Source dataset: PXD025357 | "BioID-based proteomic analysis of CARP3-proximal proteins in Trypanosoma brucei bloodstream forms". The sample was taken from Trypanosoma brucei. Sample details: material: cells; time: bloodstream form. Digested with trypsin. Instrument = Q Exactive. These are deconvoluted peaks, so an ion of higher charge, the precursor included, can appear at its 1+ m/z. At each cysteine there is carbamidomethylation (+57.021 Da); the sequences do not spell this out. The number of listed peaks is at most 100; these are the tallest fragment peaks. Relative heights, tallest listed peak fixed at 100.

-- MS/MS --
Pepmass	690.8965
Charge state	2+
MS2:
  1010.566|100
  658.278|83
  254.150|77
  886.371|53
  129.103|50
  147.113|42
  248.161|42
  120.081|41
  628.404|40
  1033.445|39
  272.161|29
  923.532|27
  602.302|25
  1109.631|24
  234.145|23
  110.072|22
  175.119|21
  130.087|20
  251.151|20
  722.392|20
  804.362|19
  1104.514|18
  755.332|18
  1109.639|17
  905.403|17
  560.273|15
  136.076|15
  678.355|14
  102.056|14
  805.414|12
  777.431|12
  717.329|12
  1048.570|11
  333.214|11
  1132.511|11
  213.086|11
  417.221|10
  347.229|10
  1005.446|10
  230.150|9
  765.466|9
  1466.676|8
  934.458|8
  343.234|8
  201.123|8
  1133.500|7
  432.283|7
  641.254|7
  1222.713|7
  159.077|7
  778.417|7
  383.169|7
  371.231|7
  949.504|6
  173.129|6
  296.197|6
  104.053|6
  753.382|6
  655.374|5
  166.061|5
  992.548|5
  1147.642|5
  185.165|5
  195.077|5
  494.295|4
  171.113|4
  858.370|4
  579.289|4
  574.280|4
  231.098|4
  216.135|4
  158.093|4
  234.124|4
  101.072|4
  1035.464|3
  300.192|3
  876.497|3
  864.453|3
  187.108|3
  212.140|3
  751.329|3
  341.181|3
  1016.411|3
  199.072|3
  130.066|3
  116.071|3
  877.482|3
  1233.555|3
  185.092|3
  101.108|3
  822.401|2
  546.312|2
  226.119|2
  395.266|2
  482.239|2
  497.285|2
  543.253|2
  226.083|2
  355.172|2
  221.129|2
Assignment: ASLVSGTHPVVVSK
Reliability: 99%
Theoretical neutral mass: 1379.7773 Da
Mass error: +0.9 ppm
Share of listed intensity explained: 43%
Bond coverage: 11 of 13
Source protein: Carbamoyl phosphate synthase arginine-specific large chain (Tb05.6E7.720, Q57U86)
Protein positions: 1105-1118
Precursor neutral mass: 1379.778 Da
Identified fragments:
147.113,y1+
234.145,y2+
333.214,y3+
432.283,y4+
628.404,y6+
765.466,y7+
923.532,y9+
1010.566,y10+
1109.631,y11+
1222.713,y12+
655.374,y13++
159.077,b2+
272.161,b3+
371.231,b4+
753.382,b8+
949.504,b10+
1048.570,b11+
1147.642,b12+
129.103,y1-H2O+
130.087,y1-NH3+
216.135,y2-H2O+
992.548,y10-H2O+
546.312,y11-H2O++
254.150,b3-H2O+
343.234,a4+
296.197,internal PVV
300.192,internal SLV
383.169,internal SGTH
395.266,internal PVVV
101.108,imm. K
110.072,imm. H